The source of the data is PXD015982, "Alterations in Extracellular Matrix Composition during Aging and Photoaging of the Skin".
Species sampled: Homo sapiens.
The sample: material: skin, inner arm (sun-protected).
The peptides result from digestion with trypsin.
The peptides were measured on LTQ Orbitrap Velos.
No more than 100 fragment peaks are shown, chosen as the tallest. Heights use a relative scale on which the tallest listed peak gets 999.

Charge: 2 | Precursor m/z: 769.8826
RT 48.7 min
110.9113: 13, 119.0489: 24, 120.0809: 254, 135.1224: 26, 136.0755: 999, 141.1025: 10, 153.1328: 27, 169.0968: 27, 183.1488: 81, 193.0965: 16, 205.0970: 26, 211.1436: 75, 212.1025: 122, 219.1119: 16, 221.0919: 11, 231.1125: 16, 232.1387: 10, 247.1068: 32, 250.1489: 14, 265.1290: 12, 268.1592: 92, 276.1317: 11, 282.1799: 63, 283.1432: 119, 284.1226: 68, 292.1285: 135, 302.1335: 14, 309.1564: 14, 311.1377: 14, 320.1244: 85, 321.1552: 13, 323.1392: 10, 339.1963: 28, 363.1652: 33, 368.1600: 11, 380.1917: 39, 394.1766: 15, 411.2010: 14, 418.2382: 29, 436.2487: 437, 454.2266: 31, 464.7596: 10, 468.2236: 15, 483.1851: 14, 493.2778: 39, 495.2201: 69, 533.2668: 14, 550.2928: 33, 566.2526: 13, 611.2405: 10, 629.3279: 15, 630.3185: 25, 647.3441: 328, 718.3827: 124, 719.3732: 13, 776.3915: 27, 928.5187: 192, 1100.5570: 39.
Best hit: AGYFGDPLAPNPADK[+6.0201] (0.99)
Formula: C64[13C]6H101N17O22
Precursor mass error: -0.1 ppm
Explained intensity: 92%
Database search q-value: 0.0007
Organism: Homo sapiens
Precursor neutral mass: 1537.751 Da
Residues the ladder does not order: A1-Y3, G5-D6, P7-L8
Peak identities:
120.0809: immonium F
135.1224: y1-H2O
136.0755: immonium Y
141.1025: int(AP-CO)
153.1328: y1
169.0968: int(AP)
183.1488: int(PL-CO)
193.0965: int(GY-CO)
205.0970: int(FG)
211.1436: int(PL)
212.1025: int(PN)
221.0919: int(GY)
250.1489: y2-H2O
268.1592: y2
282.1799: int(PLA)
283.1432: int(YF-CO)
284.1226: int(PAD)
292.1285: b3
309.1564: int(PNP)
311.1377: int(YF)
320.1244: int(FGD)
339.1963: y3
368.1600: int(GYF)
380.1917: int(APNP)
418.2382: y4-H2O
436.2487: y4
464.7596: y9²⁺
483.1851: int(YFGD)
493.2778: int(PLAPN)
495.2201: int(PNPAD)
533.2668: y5-NH3
550.2928: y5
611.2405: b6
629.3279: y6-H2O
630.3185: y6-NH3
647.3441: y6
718.3827: y7
928.5187: y9
1100.5570: y11